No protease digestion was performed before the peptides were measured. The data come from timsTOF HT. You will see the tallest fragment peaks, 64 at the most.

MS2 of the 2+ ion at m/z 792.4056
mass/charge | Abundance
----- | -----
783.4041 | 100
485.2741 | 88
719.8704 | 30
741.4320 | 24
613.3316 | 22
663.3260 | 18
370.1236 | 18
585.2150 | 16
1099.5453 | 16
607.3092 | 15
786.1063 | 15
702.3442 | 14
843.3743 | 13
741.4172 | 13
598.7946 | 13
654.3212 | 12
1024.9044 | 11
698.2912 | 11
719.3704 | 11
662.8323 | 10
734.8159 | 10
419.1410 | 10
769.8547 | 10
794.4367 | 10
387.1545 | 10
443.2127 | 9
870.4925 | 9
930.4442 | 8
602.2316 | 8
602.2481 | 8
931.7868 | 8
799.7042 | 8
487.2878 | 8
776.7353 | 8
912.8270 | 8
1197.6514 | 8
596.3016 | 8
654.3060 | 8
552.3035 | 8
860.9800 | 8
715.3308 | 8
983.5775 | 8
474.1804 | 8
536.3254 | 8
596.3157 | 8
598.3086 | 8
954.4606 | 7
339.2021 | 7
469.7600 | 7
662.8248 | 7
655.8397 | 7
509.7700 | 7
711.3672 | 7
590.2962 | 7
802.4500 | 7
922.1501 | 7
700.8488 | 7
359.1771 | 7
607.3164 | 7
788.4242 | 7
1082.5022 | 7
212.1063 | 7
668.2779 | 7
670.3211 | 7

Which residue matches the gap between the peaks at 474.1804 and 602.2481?
Gap of 128.0677 observed, consistent with residue mass 128.0586 for glutamine (Q).

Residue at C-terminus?
Q = glutamine.

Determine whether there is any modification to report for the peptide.
No, there is none to report.

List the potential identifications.
  QEESQLQKQPQLQ (99%)

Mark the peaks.
- internal PQL, 339.20
- b_3-NH3, 370.12
- b_3, 387.15
- b_4, 474.18
- y_4, 485.27
- b_5-NH3, 585.22
- b_10-NH3++, 590.30
- y_5-NH3, 596.30
- b_10++, 598.79
- b_5, 602.25
- y_5, 613.33
- b_11-NH3++, 654.32
- b_11++, 662.82
- b_6-NH3, 698.29
- b_6, 715.33
- b_12++, 719.37
- y_12-NH3++, 719.87
- y_6, 741.43
- precursor-H2O++, 783.40
- b_7, 843.37
- b_8-NH3, 954.46
- b_9-NH3, 1082.50
- b_9, 1099.55
- y_10, 1197.65

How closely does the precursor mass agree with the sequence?
m/z (calc) = 792.4048; error = +1.0 ppm.

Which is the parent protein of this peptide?
Hydroxysteroid dehydrogenase-like protein 2 (Hsdl2, Q2TPA8), residues 302 to 314.